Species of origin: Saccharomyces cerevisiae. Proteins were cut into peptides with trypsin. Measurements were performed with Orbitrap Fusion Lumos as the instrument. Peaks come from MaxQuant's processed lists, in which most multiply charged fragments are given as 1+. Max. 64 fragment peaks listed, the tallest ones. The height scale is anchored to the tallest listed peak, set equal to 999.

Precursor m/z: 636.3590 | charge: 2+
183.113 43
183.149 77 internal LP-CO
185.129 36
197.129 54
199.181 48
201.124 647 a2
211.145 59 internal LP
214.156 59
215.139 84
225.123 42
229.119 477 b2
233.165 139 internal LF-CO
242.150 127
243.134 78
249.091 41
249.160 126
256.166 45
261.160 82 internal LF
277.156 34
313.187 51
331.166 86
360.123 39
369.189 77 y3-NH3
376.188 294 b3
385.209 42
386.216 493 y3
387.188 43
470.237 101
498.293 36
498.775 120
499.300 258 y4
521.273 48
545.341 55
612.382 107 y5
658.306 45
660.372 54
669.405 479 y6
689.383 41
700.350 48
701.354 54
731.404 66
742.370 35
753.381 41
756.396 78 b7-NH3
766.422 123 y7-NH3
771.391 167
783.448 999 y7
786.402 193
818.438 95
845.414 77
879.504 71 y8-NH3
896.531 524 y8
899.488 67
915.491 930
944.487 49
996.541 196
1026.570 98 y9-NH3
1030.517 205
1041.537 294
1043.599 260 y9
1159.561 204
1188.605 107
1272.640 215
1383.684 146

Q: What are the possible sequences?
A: DLFLNGLLPNR (99%)

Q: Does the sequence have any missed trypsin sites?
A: Zero missed sites.